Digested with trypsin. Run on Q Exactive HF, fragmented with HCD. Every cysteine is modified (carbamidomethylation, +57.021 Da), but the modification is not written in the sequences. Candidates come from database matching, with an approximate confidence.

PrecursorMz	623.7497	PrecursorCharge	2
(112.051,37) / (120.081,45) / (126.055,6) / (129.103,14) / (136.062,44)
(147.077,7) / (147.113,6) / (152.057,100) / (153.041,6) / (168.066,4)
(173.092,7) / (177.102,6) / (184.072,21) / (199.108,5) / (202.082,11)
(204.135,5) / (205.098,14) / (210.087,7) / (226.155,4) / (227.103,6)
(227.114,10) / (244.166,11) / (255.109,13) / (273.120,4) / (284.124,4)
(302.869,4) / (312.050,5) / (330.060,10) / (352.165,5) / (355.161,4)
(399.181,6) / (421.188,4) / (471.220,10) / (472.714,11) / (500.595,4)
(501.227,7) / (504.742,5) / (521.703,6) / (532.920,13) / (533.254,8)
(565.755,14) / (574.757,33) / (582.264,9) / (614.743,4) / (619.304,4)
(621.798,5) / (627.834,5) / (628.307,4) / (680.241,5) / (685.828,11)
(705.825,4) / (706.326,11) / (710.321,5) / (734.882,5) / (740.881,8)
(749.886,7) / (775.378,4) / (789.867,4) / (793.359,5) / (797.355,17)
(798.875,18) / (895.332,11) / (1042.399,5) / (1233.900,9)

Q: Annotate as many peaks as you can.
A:
120.081: imm F
129.103: y1-H2O
147.113: y1
177.102: a2
204.135: y2
205.098: b2
352.165: b3
399.181: y8-H3PO4++
421.188: b4-H2O
472.714: y9-H3PO4++
501.227: y10-H3PO4++
521.703: y9++
574.757: precursor-H3PO4++
582.264: y6-H3PO4
614.743: precursor-H2O++
680.241: y6
710.321: y7-H3PO4
797.355: y8-H3PO4
895.332: y8
1042.399: y9

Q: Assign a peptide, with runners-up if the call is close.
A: FGFSQDS(ph)GHGK [very strong, 98%]

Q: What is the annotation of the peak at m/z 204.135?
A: The peak at m/z 204.135 belongs to y2, i.e. the last 2 residues (GK), charge 1+.

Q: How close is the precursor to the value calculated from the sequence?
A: Using the theoretical m/z of 623.7481, one obtains an error of +2.6 ppm.